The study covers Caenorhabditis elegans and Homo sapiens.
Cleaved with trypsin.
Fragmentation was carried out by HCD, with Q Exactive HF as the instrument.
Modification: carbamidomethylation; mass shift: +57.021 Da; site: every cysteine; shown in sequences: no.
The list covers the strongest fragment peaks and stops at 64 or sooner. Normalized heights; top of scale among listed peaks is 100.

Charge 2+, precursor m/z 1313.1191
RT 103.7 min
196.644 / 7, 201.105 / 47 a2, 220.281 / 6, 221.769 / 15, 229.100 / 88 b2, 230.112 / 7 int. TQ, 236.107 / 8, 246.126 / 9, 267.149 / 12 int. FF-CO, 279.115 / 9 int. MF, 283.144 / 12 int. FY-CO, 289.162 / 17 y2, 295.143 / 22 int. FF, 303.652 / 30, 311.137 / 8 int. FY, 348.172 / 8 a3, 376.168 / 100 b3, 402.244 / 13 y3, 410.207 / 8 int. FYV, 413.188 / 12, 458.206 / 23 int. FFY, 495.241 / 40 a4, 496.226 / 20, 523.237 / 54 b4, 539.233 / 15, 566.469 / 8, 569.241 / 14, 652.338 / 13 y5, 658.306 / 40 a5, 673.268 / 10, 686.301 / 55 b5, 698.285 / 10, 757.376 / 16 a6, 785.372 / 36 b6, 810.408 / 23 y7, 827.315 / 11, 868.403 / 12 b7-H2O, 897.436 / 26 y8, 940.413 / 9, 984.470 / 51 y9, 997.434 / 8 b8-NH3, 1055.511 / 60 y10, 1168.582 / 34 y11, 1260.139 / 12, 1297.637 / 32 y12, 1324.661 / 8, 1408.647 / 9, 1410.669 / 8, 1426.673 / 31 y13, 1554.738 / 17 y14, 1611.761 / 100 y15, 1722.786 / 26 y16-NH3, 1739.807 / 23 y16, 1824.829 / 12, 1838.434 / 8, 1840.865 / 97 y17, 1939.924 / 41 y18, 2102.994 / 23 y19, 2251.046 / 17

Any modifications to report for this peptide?
Negative.

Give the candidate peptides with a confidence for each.
PMFFYVTQGQEEIASSGTSYLNR (confidence 99%)

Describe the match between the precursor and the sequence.
Taking 1313.1181 as the calculated m/z, the error equals +0.7 ppm.

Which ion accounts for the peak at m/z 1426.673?
mz=1426.673; ion=y13; description=the last 13 residues (EEIASSGTSYLNR), charge 1+

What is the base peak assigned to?
Ion: b3. m/z: 376.168. Corresponds to the first 3 residues (PMF), charge 1+.

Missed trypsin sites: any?
It has none.